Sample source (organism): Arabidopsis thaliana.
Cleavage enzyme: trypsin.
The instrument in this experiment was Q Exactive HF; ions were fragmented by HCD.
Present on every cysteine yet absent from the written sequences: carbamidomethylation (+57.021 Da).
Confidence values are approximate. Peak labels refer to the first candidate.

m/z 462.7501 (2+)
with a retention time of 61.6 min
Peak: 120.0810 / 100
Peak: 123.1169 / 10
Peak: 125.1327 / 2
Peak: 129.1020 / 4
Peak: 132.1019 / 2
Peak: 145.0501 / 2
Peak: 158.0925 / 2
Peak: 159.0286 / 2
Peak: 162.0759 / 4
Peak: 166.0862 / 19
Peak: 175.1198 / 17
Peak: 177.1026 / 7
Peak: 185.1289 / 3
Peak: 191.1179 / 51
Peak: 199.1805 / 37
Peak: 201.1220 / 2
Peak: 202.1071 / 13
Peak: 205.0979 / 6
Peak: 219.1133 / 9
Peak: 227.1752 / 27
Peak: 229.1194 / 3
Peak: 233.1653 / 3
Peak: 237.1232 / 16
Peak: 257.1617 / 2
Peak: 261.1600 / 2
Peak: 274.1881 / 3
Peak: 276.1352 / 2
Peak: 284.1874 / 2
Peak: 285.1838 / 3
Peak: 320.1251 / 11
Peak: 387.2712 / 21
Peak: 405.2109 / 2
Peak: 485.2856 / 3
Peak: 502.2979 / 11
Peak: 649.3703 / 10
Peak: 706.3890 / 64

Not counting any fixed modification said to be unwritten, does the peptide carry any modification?
The answer is no.

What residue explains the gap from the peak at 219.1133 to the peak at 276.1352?
The spacing of 57.0219 matches glycine (G), whose residue mass is 57.0215.

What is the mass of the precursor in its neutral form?
A neutral mass of 923.486 Da follows from (m/z − 1.00728) × 2.

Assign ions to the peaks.
175.12,y1
274.19,y2
387.27,y3
502.30,y4
649.37,y5
706.39,y6
219.11,b2
276.14,b3
158.09,y1-NH3
257.16,y2-NH3
191.12,a2
177.10,int. FG-CO
201.12,int. DL-CO
205.10,int. FG
229.12,int. DL
320.13,int. GFD
120.08,Imm-F

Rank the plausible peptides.
AFGFDLVR (confident)

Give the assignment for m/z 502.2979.
m/z: 502.2979 | Ion: y4 | Description: the last 4 residues (DLVR), charge 1+

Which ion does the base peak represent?
For m/z 120.0810, the assignment is Imm-F: the immonium ion of phenylalanine.

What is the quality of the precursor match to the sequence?
The expected m/z is 462.7505, making the error -0.9 ppm.